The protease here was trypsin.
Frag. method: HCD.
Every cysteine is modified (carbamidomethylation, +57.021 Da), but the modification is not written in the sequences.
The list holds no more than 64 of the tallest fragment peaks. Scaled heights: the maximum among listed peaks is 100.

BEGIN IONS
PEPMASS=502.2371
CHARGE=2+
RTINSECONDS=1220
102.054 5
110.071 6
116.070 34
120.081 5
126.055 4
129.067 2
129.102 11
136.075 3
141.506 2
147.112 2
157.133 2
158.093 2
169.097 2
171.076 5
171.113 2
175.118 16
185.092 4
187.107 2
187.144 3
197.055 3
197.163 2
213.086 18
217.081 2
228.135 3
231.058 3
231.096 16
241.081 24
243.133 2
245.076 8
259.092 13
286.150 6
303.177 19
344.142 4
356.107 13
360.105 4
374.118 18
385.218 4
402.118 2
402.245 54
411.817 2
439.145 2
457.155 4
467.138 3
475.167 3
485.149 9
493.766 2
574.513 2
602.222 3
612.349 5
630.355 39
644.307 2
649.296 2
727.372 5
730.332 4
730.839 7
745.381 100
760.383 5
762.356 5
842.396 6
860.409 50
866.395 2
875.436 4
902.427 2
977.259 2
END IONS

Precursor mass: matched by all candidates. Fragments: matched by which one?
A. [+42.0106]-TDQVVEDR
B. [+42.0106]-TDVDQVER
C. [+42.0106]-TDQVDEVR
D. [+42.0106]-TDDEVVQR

The peptide is [+42.0106]-TDDEVVQR (D).

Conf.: very strong, 99%
Matched peaks: 175.118 [y1], 303.177 [y2], 402.245 [y3], 630.355 [y5], 745.381 [y6], 860.409 [y7], 259.092 [b2], 374.118 [b3], 602.222 [b5], 158.093 [y1-NH3], 286.150 [y2-NH3], 385.218 [y3-NH3], 612.349 [y5-H2O], 727.372 [y6-H2O], 842.396 [y7-H2O], 241.081 [b2-H2O], 356.107 [b3-H2O], 485.149 [b4-H2O], 116.070 [a1], 231.096 [a2], 217.081 [int(DE-CO)], 228.135 [int(VQ)], 231.058 [int(DD)], 245.076 [int(DE)], 344.142 [int(DEV)], 360.105 [int(DDE)], 102.054 [E immonium]